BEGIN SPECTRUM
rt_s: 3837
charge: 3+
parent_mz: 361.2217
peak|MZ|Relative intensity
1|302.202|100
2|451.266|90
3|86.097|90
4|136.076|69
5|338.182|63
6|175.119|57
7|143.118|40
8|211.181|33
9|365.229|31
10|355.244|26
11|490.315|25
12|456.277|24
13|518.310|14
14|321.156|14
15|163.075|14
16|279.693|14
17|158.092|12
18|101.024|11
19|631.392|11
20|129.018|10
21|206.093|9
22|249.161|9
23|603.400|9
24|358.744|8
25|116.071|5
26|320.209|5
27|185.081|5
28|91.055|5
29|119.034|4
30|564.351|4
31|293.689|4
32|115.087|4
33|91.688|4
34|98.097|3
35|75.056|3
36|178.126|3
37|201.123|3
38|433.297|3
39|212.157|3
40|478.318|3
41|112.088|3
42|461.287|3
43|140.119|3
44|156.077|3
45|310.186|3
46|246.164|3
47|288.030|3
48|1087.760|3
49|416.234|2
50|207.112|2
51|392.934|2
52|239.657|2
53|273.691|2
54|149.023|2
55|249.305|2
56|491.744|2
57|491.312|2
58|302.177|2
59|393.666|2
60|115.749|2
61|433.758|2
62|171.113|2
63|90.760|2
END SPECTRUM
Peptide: GIR(+28.03)YLLYR
Confidence: 90%
PTMs: dimethylation on R3 | Elemental formula: C52H84N14O11 | Precursor mass error: -1.0 ppm | Bonds covered: 6 of 7 | Stretches of unproven order: G1-I2
Interpreted peaks:
86.097	immonium L/I
112.088	immonium R-NH3
136.076	immonium Y
143.118	a(2)+
158.092	y(1)-NH3+
171.113	b(2)+
175.119	y(1)+
178.126	b(3)++
321.156	y(2)-NH3+
338.182	y(2)+
355.244	b(3)+
451.266	y(3)+
456.277	y(6)++
461.287	internal IR(+28.03)Y
490.315	a(4)+
518.310	b(4)+
564.351	y(4)+
603.400	a(5)+
631.392	b(5)+

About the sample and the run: Sample: Homo sapiens. The peptides result from digestion with trypsin. Spectra were acquired by HCD fragmentation.